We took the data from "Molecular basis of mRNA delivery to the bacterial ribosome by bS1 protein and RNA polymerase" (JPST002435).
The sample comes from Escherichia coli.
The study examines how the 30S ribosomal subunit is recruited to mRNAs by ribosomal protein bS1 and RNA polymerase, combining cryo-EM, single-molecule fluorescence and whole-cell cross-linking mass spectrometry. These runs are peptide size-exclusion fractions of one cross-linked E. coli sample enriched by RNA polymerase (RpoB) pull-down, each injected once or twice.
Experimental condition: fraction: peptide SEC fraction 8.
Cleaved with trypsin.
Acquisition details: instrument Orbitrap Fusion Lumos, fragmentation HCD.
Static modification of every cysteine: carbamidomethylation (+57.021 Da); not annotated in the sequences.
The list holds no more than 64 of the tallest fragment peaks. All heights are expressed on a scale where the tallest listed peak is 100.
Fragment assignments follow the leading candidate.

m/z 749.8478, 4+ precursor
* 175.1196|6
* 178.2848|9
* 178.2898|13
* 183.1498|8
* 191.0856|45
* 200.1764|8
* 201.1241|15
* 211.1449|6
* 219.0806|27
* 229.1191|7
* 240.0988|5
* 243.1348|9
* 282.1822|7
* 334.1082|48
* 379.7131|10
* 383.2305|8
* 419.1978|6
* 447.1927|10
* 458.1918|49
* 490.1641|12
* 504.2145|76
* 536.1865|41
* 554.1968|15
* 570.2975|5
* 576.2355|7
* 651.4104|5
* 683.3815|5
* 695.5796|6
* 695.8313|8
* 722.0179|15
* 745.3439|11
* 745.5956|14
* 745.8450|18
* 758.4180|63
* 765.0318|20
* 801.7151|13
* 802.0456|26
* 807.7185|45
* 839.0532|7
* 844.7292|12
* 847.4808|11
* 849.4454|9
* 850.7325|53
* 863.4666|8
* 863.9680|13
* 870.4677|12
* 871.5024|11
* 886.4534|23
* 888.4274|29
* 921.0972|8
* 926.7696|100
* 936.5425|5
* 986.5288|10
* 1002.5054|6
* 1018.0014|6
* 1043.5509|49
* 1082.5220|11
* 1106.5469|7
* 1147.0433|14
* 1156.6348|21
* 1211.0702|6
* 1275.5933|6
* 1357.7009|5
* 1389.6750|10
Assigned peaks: no ion series assigned
Candidate peptides: not identified
Neutral mass: 2995.362 Da